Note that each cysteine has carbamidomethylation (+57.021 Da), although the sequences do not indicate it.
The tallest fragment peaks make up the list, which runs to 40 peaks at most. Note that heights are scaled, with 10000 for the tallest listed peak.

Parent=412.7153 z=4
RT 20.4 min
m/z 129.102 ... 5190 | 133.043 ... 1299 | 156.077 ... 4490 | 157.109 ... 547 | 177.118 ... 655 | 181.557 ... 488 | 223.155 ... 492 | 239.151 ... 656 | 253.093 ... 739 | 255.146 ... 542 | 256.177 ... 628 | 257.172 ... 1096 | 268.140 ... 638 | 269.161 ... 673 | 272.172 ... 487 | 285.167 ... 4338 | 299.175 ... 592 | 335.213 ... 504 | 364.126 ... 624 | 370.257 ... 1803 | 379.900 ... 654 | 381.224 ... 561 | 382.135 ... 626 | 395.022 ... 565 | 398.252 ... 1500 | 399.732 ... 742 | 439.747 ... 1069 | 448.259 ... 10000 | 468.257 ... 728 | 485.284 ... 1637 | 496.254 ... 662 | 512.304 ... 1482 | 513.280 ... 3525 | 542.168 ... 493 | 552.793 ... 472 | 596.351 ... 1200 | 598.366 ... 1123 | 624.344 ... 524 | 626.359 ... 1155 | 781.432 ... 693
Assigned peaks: 133.043 imm. C(cam) | 156.077 y1+ | 257.172 a2+ | 268.140 b2-NH3+ | 269.161 y2+ | 285.167 b2+ | 364.126 internal-EDH-H2O | 370.257 a3+ | 381.224 b3-NH3+ | 382.135 internal-EDH | 398.252 b3+ | 468.257 y4+ | 542.168 internal-CEDH | 596.351 y5+
ID: RQICEDHIKAQIH
Confidence in the match: 0.99
Modified residues: only the fixed ones | Molecular formula: C69H114N24O21S | Calculated monoisotopic mass: 1646.8311 Da | Precursor mass error: +0.6 ppm | Bonds covered: 6 of 12 | From protein: Cullin-4B (CUL4B, Q13620) | Organism: Homo sapiens | Observed mass: 1646.832 Da | Order not fixed by the main ion series: R1-Q2, C4-I8, A10-Q11

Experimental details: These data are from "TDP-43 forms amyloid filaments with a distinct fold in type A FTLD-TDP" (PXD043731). Origin (species): Homo sapiens. The protease used was chymotrypsin. Spectra were recorded on Orbitrap Eclipse using HCD fragmentation.